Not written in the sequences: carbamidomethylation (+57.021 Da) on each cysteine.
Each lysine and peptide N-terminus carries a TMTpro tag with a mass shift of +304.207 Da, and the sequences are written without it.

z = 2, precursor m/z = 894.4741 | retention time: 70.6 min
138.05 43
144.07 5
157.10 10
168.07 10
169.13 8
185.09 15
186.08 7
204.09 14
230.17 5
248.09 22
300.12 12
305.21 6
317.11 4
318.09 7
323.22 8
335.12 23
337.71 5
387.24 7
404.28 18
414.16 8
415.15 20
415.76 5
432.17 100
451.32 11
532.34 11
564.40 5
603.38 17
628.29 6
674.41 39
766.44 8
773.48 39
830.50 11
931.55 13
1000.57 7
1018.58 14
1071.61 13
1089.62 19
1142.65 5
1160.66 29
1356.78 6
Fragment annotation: 157.10 [int(VG)], 185.09 [int(PS)], 248.09 [y2+], 300.12 [int(PSD)], 305.21 [intact tag], 317.11 [y3-H2O+], 318.09 [y3-NH3+], 335.12 [y3+], 404.28 [b1+], 414.16 [y4-H2O+], 415.15 [y4-NH3+], 432.17 [y4+], 532.34 [b2+], 603.38 [b3+], 628.29 [y6+], 674.41 [b4+], 773.48 [b5+], 830.50 [b6+], 931.55 [b7+], 1000.57 [b8-H2O+], 1018.58 [b8+], 1071.61 [b9-H2O+], 1089.62 [b9+], 1142.65 [b10-H2O+], 1160.66 [b10+], 1356.78 [b12+]
Top candidate: VQAAVGTSAAPVPSDN [99%]
Molecular formula: C70[13C]7H127N19[15N]2O27
Calculated mass: 1786.9386 Da
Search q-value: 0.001
Protein match: Apolipoprotein E (APOE, P02649)
Residues: 301-316
Precursor neutral mass: 1786.934 Da

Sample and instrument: The sample was obtained from Homo sapiens. The digesting enzyme was trypsin. Acquisition: HCD on Orbitrap Exploris 480.